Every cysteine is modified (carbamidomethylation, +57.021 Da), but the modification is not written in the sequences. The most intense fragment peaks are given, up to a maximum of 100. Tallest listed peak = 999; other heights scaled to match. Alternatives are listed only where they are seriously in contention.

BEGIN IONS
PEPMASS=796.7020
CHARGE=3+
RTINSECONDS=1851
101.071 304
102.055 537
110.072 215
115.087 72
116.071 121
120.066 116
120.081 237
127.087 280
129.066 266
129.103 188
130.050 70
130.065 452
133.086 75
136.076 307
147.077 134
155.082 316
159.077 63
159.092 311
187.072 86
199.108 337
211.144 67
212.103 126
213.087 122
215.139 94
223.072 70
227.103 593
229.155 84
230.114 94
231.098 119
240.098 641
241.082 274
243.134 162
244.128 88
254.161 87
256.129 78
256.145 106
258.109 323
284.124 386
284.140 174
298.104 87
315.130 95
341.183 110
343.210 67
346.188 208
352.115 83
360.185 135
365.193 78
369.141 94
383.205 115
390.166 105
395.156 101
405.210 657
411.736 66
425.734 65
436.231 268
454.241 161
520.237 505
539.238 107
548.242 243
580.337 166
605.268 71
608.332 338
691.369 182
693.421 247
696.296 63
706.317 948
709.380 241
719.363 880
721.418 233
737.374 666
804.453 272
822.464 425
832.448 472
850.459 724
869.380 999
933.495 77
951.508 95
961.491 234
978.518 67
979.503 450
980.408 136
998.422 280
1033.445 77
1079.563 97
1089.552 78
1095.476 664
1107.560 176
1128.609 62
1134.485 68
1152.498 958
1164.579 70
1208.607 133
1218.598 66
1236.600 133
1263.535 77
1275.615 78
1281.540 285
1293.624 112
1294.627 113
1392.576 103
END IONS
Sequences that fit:
1. EPRAPWIEQEGPEYWDRET (99%)
Elemental formula: C107H150N28O35
Monoisotopic mass: 2387.0818 Da
Share of listed intensity explained: 79%
Bond coverage: 15 of 18
Precursor neutral mass: 2387.084 Da
Annotation:
869.380 y6
1152.498 y9
706.317 y5
719.363 b6-H2O
850.459 b7
737.374 b6
1095.476 y8
405.210 y3
240.098 EQ-H2O internal
227.103 b2
102.055 a1
520.237 y4
832.448 b7-H2O
979.503 b8
822.464 a7
284.124 EGP internal
608.332 PRAPW internal
199.108 a2
258.109 EQ internal
155.082 GP internal
159.092 imm(W)
136.076 imm(Y)
101.071 imm(Q)
1281.540 y10
127.087 GP-CO internal
998.422 y7
436.231 b4-H2O
548.242 y8++
709.380 a6
961.491 b8-H2O
721.418 PRAPWI internal
1107.560 b9
284.140 PW internal
243.134 IE internal
454.241 b4
980.408 y7-H2O
360.185 b6-H2O++
1208.607 a10
1236.600 b10
231.098 y2-H2O
120.066 y1
383.205 b3
1294.627 b11 isotope
1293.624 b11
539.238 y8-H2O++
256.145 PW-CO internal
390.166 PEY internal
1392.576 y11-NH3
1079.563 a9
315.130 QEG internal
951.508 a8
230.114 EQ-CO internal
215.139 IE-CO internal
254.161 PR internal
187.072 EG internal
365.193 b3-H2O
1089.552 b9-H2O
1275.615 b11-H2O
1263.535 y10-H2O
1134.485 y9-H2O
1218.598 b10-H2O
425.734 b7++
159.077 EG-CO internal
696.296 y11-H2O++

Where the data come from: This one is from Homo sapiens. HLA-DQ was affinity purified with anti-DQ antibody SPV-L3, and peptides were acid eluted and desalted on C18 tips. Analysis used nano-LC on a PepMap C18 15 cm column with a 45 min gradient, Q Exactive data-dependent MS/MS, and MaxQuant label-free quantification. Conditions of this sample: strain: EBV-transformed B-lymphoblastoid cell line; material: cells; medium: RPMI with 10% fetal calf serum; extract: HLA-DQ bound peptides, anti-DQ affinity purification and acid elution; method: nano-LC C18, Q Exactive data-dependent acquisition, positive mode. Fragmentation method: HCD.